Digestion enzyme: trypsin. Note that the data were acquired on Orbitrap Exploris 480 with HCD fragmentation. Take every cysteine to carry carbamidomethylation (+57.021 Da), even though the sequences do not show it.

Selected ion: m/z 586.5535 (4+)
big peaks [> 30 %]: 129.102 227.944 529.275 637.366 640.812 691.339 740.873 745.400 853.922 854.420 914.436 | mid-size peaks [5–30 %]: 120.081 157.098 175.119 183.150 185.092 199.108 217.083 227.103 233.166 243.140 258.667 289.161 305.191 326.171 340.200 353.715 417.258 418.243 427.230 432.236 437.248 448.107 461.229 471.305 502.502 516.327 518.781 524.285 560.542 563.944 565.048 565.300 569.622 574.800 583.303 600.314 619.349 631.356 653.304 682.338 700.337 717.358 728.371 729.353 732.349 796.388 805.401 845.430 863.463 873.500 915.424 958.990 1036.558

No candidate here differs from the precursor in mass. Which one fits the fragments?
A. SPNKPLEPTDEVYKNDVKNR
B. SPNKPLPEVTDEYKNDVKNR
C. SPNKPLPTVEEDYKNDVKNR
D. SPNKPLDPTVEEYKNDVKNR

Answer: B, SPNKPLPEVTDEYKNDVKNR.

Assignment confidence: 99%
Labelled peaks:
a(2) 157.098
y(1) 175.119
b(2) 185.092
int. PE-CO 199.108
int. TD 217.083
int. PE 227.103
y(4)^2+ 258.667
y(2) 289.161
int. PEV 326.171
int. PNK 340.200
y(3) 417.258
b(4) 427.230
b(8)^2+ 432.236
y(7)^2+ 437.248
y(11)^3+ 461.229
y(4) 516.327
y(8)^2+ 518.781
b(5) 524.285
y(14)^3+ 569.622
y(9)^2+ 583.303
b(6)-H2O 619.349
y(5) 631.356
b(6) 637.366
y(10)^2+ 640.812
y(11)-H2O^2+ 682.338
y(11)^2+ 691.339
y(6)-NH3 728.371
y(12)^2+ 740.873
y(6) 745.400
y(13)-H2O^2+ 796.388
y(13)^2+ 805.401
y(14)^2+ 853.922
y(14)^2+ M+1 854.420
b(8) 863.463
y(7) 873.500
b(16)^2+ 914.436
y(16)^2+ 958.990
y(8) 1036.558